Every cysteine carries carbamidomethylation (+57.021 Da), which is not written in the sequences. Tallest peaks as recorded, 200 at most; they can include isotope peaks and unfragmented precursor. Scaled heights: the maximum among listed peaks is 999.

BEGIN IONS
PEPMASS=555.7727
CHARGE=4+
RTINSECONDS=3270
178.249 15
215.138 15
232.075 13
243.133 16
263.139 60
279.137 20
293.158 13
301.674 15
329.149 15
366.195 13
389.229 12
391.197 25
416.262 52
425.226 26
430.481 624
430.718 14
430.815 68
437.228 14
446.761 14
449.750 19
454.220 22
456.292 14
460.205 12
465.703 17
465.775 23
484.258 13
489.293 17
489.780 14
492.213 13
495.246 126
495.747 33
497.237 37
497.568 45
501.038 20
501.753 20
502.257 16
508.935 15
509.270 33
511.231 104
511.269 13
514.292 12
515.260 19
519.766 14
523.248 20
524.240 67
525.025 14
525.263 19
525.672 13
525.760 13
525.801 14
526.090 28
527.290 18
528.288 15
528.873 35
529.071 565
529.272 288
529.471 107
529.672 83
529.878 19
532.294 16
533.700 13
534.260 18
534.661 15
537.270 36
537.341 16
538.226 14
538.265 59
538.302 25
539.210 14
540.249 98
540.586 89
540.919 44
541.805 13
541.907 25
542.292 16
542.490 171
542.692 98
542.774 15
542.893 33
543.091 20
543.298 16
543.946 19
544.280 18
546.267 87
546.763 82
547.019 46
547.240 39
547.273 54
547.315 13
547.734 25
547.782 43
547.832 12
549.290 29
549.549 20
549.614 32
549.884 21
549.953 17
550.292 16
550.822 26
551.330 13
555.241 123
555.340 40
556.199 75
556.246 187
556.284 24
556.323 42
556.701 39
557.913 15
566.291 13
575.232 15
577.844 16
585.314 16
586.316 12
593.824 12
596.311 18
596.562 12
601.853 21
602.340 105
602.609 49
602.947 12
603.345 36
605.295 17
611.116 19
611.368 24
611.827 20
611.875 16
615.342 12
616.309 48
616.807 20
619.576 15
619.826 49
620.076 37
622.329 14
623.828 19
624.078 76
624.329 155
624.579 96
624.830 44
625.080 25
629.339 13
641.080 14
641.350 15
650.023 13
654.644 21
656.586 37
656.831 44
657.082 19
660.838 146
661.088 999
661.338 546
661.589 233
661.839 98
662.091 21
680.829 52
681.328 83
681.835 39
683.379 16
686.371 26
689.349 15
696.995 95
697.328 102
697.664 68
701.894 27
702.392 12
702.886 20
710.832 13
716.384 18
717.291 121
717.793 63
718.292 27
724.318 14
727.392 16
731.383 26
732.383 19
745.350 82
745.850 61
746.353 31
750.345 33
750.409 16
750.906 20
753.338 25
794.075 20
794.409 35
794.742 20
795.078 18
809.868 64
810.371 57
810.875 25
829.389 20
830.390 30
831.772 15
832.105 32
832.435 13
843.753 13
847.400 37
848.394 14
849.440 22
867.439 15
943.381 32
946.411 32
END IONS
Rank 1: KAQADKEQQGFEEEWRQL
Certainty: highly likely
Modifications: none | Calculated mass: 2219.0607 Da | Precursor mass error: +0.4 ppm | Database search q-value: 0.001 | Protein's organism: Chlamydomonas reinhardtii | Neutral mass: 2219.062 Da | Order not fixed by the main ion series: K1-G10, R16-Q17
Fragment assignments: 243.133 -> y2-NH3 | 293.158 -> y4-NH3(2+) | 301.674 -> y4(2+) | 366.195 -> y5(2+) | 416.262 -> y3 | 430.718 -> y6(2+) | 454.220 -> b12(3+) | 497.237 -> b13(3+) | 497.568 -> b13(3+) 13C | 534.260 -> b10-NH3(2+) | 540.249 -> b14(3+) | 540.586 -> b14(3+) 13C | 540.919 -> b14(3+) 13C2 | 542.774 -> b10(2+) | 585.314 -> y4-NH3 | 586.316 -> y4-NH3 13C | 602.340 -> y4 | 603.345 -> y4 13C | 616.309 -> b11(2+) | 616.807 -> b11(2+) 13C | 680.829 -> b12(2+) | 681.328 -> b12(2+) 13C | 681.835 -> b12(2+) 13C2 | 696.995 -> b17(3+) | 697.328 -> b17(3+) 13C | 697.664 -> b17(3+) 13C2 | 731.383 -> y5 | 732.383 -> y5 13C | 745.350 -> b13(2+) | 745.850 -> b13(2+) 13C | 746.353 -> b13(2+) 13C2 | 809.868 -> b14(2+) | 810.371 -> b14(2+) 13C | 810.875 -> b14(2+) 13C2

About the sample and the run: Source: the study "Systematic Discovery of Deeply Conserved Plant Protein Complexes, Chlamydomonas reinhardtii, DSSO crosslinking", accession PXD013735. Organism(s): Chlamydomonas reinhardtii. Recorded for this sample: run type: fraction series; strain: UTEX 90; material: whole-cell native extract; treatment: DSSO crosslinking (0.5 mM, 1 hour); extract: size exclusion chromatography fraction of native extract; fraction: SEC fraction 14. Proteins were digested with chymotrypsin. The mass spectrometer used was Orbitrap Fusion Lumos, with CID as the fragmentation method.